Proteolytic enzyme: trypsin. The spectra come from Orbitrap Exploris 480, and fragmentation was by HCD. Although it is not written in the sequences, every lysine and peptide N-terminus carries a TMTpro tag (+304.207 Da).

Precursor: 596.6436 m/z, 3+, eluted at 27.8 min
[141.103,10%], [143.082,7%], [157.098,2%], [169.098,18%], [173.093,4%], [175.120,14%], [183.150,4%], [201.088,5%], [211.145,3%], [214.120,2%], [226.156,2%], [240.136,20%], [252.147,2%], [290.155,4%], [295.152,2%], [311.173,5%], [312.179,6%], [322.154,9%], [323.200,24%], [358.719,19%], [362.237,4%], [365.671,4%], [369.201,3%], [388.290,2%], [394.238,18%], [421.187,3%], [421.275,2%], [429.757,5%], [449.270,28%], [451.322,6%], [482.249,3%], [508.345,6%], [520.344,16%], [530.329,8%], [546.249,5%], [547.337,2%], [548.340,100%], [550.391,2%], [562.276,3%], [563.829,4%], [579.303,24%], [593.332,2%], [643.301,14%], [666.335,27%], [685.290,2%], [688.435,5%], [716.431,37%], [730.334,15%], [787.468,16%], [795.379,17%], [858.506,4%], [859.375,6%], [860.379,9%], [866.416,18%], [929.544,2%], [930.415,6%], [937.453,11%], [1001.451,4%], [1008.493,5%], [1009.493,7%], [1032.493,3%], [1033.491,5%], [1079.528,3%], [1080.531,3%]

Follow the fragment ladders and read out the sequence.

From precursor m/z 596.6436 and charge 3+, the neutral mass comes to 1786.909 Da.

y series, reading in from the C-terminus, initial value water plus a proton (19.018):
y1 175.120: +156.102 = R
y2 312.179: +137.059 = H
y4 546.249: +234.070 = a gap (could be M(+15.99) + S, in either order)
y5 643.301: +97.052 = P
y6 730.334: +87.033 = S
y7 859.375: +129.041 = E
y8 930.415: +71.040 = A
y9 1001.451: +71.036 = A
Delta (MH+ - last y): 786.47 = a gap, left open

b series from the N-terminal end, starting value H+ (1.007):
b1 362.237: +361.230 = G with the terminal +304.21
b2 449.270: +87.033 = S
b3 548.340: +99.070 = V
b5 716.431: +168.091 = a gap (could be A + P, in either order)
b6 787.468: +71.037 = A
b7 858.506: +71.038 = A
b8 929.544: +71.038 = A

Combined: GSV(168.091 Da)AAAESP(234.070 Da)HR. These steps give only the mass of each gap.

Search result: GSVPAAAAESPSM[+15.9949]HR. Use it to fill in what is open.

168.091 Da is PA, whose residues add up to 168.090.
234.070 Da is SM[+15.9949], whose residues add up to 234.067.
The whole peptide comes to 1786.896 Da, against 1786.909 measured.

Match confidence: 99%
Assignments:
548.340  b3
716.431  b5
449.270  b2
666.335  y6-64
579.303  y5-64
240.136  int. PAA
866.416  y8-64
169.098  int. PA
795.379  y7-64
520.344  a3
787.468  b6
730.334  y6
643.301  y5
175.120  y1
937.453  y9-64
141.103  int. PA-28
322.154  y5^2
530.329  b3-18
1009.493  y10-64 13C
143.082  int. AA
312.179  y2
930.415  y8
859.375  y7
201.088  int. AE
1008.493  y10-64
311.173  int. PAAA
546.249  y4
688.435  a5
858.506  b7
290.155  y5-64^2
173.093  int. AE-28
365.671  y6^2
1001.451  y9
362.237  b1
1080.531  y11-64 13C
421.187  y7-18^2
1079.528  y11-64
482.249  y4-64
214.120  int. AAA
421.275  a2
295.152  y2-17
929.544  b8